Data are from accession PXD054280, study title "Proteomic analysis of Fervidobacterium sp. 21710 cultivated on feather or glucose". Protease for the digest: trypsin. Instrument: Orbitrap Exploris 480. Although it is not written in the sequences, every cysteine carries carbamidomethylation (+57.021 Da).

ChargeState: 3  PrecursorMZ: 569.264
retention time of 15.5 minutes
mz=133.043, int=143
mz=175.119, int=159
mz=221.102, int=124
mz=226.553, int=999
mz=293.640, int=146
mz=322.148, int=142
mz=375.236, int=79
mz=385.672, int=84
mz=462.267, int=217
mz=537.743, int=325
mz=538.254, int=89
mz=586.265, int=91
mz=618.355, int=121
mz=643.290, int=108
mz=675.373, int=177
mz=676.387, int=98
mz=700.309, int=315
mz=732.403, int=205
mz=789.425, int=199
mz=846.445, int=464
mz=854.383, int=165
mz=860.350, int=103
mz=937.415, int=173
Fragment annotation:
175.119 y1 +R
375.236 y3 +SL
462.267 y4 +S
618.355 y6 +GV
675.373 y7 +G
732.403 y8 +G
789.425 y9 +G
846.445 y10 +G
586.265 b8
293.640 b8++
643.290 b9 +G
322.148 b9++
700.309 b10 +G
860.350 b11 +C
133.043 immonium C(cam)
Leading candidate: RSGGGGGGGGCGGGGGVSSLR
Match confidence: very high, 99%
Alternative assignments: none
Mods: only the fixed ones
Elemental formula: C63H108N28O26S
Theoretical neutral mass: 1704.7710 Da
Neutral mass: 1704.770 Da
Termini: one end was not made by the enzyme
Stretches of unproven order: R1-G8, G16-V17, S19-L20